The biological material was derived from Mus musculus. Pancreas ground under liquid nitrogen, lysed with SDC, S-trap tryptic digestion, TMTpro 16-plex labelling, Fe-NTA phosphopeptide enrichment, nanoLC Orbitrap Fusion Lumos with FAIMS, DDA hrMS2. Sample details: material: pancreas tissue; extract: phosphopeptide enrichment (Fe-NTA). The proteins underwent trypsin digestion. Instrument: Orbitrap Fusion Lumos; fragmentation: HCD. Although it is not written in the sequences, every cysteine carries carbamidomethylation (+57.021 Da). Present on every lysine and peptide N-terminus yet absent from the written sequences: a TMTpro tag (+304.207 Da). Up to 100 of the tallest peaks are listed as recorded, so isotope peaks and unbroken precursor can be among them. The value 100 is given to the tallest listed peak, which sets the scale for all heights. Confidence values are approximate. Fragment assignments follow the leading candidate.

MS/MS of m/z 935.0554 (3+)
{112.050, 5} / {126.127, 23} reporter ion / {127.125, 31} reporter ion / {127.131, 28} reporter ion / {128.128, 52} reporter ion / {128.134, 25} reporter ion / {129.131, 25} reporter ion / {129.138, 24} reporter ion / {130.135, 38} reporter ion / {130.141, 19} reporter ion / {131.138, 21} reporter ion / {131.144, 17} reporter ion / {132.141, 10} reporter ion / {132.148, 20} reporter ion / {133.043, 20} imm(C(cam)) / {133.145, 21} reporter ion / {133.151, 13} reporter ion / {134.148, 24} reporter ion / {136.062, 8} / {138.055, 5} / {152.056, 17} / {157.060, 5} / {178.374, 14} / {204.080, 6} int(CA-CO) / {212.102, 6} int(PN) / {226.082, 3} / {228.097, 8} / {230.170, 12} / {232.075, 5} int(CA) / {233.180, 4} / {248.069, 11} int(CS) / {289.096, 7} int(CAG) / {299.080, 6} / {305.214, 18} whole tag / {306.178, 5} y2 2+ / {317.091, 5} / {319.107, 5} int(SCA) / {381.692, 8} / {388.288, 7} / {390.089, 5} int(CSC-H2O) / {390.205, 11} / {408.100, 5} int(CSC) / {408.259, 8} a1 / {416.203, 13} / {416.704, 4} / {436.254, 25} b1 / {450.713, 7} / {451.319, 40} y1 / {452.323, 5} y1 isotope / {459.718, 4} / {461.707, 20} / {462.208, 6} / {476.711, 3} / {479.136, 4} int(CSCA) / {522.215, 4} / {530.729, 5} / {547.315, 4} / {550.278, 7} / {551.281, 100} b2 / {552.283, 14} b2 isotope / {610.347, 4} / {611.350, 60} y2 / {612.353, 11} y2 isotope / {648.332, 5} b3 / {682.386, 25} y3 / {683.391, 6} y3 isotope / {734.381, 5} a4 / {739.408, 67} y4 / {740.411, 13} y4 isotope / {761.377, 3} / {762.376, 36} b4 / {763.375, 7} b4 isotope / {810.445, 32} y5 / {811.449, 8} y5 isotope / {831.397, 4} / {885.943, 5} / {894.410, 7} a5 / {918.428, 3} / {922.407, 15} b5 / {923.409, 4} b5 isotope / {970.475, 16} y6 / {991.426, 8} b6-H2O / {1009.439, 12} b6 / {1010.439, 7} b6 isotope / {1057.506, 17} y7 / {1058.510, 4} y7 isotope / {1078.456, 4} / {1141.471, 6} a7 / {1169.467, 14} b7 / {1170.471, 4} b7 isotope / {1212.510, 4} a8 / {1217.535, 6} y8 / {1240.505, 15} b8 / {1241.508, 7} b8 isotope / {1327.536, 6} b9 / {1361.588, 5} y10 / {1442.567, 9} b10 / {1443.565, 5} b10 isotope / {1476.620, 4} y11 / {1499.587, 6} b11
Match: MDPNCSCASDGSCSCAGACK (99%)
Modified residues: only the fixed ones; Precursor mass error: -0.4 ppm; Intensity explained: 84%; Bonds covered: 19 of 19; Precursor neutral mass: 2802.144 Da; Residues whose order the peaks leave open: none